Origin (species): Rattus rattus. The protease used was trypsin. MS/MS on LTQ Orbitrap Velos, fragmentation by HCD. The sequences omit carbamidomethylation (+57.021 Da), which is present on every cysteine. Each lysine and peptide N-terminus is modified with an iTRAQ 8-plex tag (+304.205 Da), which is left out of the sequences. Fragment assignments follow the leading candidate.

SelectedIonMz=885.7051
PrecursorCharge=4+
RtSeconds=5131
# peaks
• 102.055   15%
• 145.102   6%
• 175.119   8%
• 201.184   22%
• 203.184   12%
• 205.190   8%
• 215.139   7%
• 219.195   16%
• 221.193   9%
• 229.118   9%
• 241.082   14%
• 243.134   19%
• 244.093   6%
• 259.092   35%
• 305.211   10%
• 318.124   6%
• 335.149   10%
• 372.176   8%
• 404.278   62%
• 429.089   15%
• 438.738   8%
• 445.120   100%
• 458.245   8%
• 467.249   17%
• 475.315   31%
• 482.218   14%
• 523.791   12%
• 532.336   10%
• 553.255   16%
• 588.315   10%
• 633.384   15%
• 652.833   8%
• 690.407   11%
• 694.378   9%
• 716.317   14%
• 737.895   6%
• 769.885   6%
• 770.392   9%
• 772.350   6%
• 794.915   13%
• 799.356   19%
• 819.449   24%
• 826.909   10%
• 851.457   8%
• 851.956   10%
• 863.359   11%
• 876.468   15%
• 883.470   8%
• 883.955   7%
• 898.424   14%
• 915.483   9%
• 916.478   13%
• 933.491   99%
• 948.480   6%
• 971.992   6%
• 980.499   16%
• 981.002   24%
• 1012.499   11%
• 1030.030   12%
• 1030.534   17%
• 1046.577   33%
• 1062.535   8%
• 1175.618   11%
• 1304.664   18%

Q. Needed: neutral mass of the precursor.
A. Neutral mass = 4 × (m/z − 1.00728) = 3538.791 Da.

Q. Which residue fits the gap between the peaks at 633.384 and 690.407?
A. The peaks are 57.023 apart, matching glycine (G) with residue mass 57.021.

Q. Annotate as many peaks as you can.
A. y1 +R (175.12) | y2 +C (335.15) | y3 +F (482.22) | y4 +A (553.26) | y5 +Y (716.32) | y6 +M[+15.9949] (863.36) | y10++ (769.89) | y11++ +N (826.91) | y14++ +EEL (1012.50) | b1 +V (404.28) | b2 +A (475.32) | b3 +G (532.34) | b4 +T (633.38) | b5 +G (690.41) | b6 +E (819.45) | b7 +G (876.47) | b8 +G (933.49) | b9 +L (1046.58) | b10 +E (1175.62) | b11 +E (1304.66) | y2-NH3 (318.12) | y6-CH4SO (799.36) | y7-CH4SO (898.42) | y10-CH4SO++ (737.90) | y11-CH4SO++ (794.92) | y14-CH4SO++ (980.50) | b8-H2O (915.48) | internal LE-CO (215.14) | internal VE (229.12) | internal EE-H2O (241.08) | internal LE (243.13) | internal GEG (244.09) | internal EE (259.09) | internal LEE (372.18) | immonium E (102.06) | tag ion (305.21) | y10++ iso1 (770.39) | y14-CH4SO++ iso1 (981.00)

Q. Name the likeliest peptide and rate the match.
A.
1) VAGTGEGGLEELVEELNSGKVM[+15.9949]YAFCR - very high, 99%